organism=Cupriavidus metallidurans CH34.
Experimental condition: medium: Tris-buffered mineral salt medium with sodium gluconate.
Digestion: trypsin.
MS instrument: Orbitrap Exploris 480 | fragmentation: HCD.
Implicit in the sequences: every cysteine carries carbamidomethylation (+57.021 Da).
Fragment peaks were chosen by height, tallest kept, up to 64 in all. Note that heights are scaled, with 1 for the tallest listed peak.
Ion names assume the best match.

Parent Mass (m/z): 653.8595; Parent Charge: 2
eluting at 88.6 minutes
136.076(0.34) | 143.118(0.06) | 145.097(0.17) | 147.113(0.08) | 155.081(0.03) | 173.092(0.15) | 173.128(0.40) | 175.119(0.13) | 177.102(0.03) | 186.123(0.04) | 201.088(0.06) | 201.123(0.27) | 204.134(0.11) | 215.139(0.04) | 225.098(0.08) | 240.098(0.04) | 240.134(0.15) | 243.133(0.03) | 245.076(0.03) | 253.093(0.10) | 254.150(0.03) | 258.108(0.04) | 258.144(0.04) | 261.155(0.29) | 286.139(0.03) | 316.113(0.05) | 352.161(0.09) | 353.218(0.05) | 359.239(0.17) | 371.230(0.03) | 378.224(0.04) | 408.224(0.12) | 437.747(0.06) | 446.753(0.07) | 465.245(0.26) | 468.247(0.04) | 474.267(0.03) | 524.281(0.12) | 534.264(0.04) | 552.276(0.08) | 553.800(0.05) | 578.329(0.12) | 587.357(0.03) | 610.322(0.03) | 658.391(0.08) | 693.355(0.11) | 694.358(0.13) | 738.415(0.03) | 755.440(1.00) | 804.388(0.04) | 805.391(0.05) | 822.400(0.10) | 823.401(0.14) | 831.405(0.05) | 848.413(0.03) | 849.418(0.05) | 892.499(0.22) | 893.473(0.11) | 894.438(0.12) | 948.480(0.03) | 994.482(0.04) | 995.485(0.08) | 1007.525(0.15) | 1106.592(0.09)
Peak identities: {"a2": 173.128, "y1": 175.119, "b2": 201.123, "int(DH-CO)": 225.098, "int(DH)": 253.093, "int(VDH)": 352.161, "y3": 359.239, "y7 2+": 378.224, "b8-H2O 2+": 408.224, "y8-H2O 2+": 437.747, "y8 2+": 446.753, "int(IVDH)": 465.245, "int(PALDA)": 468.247, "y4": 474.267, "a5": 524.281, "b5-H2O": 534.264, "b5": 552.276, "y10 2+": 553.800, "y6": 658.391, "y7-NH3": 738.415, "y7": 755.440, "y8": 892.499, "b9": 948.480, "y9": 1007.525, "y10": 1106.592}
Top hit: SIVDHPALDAIR
Confidence: secure, 99%
Could also be: -
PTMs: none | Precursor error: +0.3 ppm | Share of listed intensity explained: 54% | Cleavages seen: 8 of 11 | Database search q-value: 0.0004 | Source protein: ABC transporter, periplasmic substrate-binding protein (Rmet_1211, Q1LP29) | Residues: 35-46